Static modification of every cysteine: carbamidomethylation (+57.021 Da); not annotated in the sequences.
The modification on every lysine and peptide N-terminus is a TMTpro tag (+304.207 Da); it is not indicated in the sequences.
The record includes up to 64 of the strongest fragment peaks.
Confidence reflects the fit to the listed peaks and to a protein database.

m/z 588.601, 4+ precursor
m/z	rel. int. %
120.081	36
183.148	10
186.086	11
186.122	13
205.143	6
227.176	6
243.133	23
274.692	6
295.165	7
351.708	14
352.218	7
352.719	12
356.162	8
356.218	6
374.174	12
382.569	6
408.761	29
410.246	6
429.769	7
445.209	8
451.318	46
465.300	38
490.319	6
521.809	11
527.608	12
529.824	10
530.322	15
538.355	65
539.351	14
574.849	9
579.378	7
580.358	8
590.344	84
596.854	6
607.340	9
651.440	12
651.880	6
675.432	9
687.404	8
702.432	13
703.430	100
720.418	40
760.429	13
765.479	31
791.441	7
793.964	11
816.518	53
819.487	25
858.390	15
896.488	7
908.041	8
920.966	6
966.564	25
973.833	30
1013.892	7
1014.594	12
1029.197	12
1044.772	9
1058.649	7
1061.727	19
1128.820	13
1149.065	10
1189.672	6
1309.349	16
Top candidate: GIDIIIEMLANVNLSK
Conf.: very strong
Lower-ranked matches: none
PTMs: only the fixed ones
Molecular formula: C93[13C]14H185N21[15N]4O30S
Calculated mass: 2350.3791 Da
Share of listed intensity explained: 40%
Protein: Quinone oxidoreductase (CRYZ, Q08257)
Residues: 217-232
Neutral mass: 2350.375 Da
Order not fixed by the main ion series: G1-D3, I6-E7, L9-V12
Matched peaks:
int IEM-H2O	356.162
int IIE	356.218
int IEM	374.174
int EMLA	445.209
y1+	451.318
y2+	538.355
b3+	590.344
y3+	651.440
a4+	675.432
b4+	703.430
y4+	765.479
b5+	816.518
b7+	1058.649
b8+	1189.672

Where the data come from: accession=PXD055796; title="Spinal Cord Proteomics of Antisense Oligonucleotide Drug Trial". Sample organism: Homo sapiens. Conditions of this sample: run type: fraction series; material: spinal cord tissue; extract: high-pH reversed-phase peptide fraction; fraction: 62. Proteins were cut into peptides with trypsin. Which instrument and fragmentation? Orbitrap Astral and HCD.